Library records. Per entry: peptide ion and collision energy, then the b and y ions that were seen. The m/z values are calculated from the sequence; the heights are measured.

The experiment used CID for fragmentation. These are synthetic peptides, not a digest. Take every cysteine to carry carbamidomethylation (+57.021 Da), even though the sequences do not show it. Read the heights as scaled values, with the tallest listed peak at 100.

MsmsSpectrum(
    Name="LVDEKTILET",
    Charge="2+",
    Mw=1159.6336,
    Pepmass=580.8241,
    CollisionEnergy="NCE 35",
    peak_list=[(213.160, 32, "b(2)+"), (249.108, 11, "y(2)+"), (328.187, 8, "b(3)+"), (362.192, 11, "y(3)+"), (417.234, 3, "y(7)++"), (456.774, 4, "b(8)++"), (457.229, 21, "b(4)+"), (475.276, 4, "y(4)+"), (521.295, 72, "b(9)++"), (524.282, 3, "y(9)++"), (585.324, 8, "b(5)+"), (686.372, 7, "b(6)+"), (704.419, 8, "y(6)+"), (799.456, 27, "b(7)+"), (833.461, 8, "y(7)+"), (912.540, 55, "b(8)+"), (948.488, 100, "y(8)+"), (1041.583, 33, "b(9)+"), (1047.557, 5, "y(9)+")]
)

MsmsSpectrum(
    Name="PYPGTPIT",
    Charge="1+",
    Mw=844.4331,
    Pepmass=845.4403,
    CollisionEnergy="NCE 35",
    peak_list=[(261.123, 1, "b(2)+"), (330.202, 9, "y(3)+"), (431.250, 2, "y(4)+"), (488.271, 3, "y(5)+"), (516.245, 18, "b(5)+"), (585.324, 100, "y(6)+"), (726.382, 13, "b(7)+"), (748.388, 3, "y(7)+")]
)

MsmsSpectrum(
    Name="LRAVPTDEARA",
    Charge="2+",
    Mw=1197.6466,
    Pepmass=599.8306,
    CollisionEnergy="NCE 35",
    peak_list=[(246.156, 16, "y(2)+"), (270.192, 2, "b(2)+"), (317.193, 51, "y(3)+"), (341.230, 6, "b(3)+"), (429.719, 4, "y(8)++"), (440.298, 26, "b(4)+"), (441.738, 7, "b(8)++"), (446.236, 69, "y(4)+"), (477.256, 1, "b(9)++"), (537.351, 2, "b(5)+"), (543.289, 1, "y(10)++"), (555.307, 28, "b(10)++"), (561.263, 3, "y(5)+"), (638.398, 3, "b(6)+"), (753.425, 100, "b(7)+"), (759.363, 19, "y(7)+"), (858.432, 8, "y(8)+"), (882.468, 61, "b(8)+"), (929.469, 8, "y(9)+"), (953.505, 8, "b(9)+")]
)

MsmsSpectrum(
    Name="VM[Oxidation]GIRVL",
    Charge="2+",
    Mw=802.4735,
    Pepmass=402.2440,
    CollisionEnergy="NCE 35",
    peak_list=[(132.102, 2, "y(1)+"), (231.170, 3, "y(2)+"), (247.111, 15, "b(2)+"), (287.163, 4, "b(5)++"), (304.133, 6, "b(3)+"), (336.697, 13, "b(6)++"), (352.710, 29, "y(6)++"), (387.271, 19, "y(3)+"), (417.217, 3, "b(4)+"), (500.355, 4, "y(4)+"), (557.377, 100, "y(5)+"), (573.318, 4, "b(5)+"), (672.386, 3, "b(6)+"), (704.412, 10, "y(6)+")]
)

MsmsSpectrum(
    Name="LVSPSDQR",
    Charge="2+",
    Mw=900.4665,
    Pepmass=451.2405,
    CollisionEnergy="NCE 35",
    peak_list=[(175.119, 3, "y(1)+"), (213.160, 100, "b(2)+"), (300.192, 59, "b(3)+"), (301.648, 4, "y(5)++"), (303.178, 11, "y(2)+"), (345.164, 92, "y(6)++"), (394.698, 3, "y(7)++"), (397.245, 25, "b(4)+"), (599.304, 8, "b(6)+"), (602.289, 29, "y(5)+"), (689.321, 90, "y(6)+"), (727.362, 1, "b(7)+")]
)

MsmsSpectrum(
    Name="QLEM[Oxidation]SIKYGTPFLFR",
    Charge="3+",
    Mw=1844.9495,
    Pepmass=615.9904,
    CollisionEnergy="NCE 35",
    peak_list=[(322.187, 1, "y(2)+"), (340.200, 10, "y(5)++"), (390.724, 2, "y(6)++"), (435.271, 2, "y(3)+"), (564.814, 2, "y(9)++"), (582.340, 4, "y(4)+"), (584.289, 5, "b(10)++"), (605.260, 100, "b(5)+"), (679.393, 23, "y(5)+"), (718.344, 3, "b(6)+"), (738.389, 3, "y(12)++"), (780.440, 2, "y(6)+"), (802.911, 9, "y(13)++"), (837.462, 3, "y(7)+"), (859.453, 1, "y(14)++"), (1000.525, 2, "y(8)+"), (1167.571, 2, "b(10)+")]
)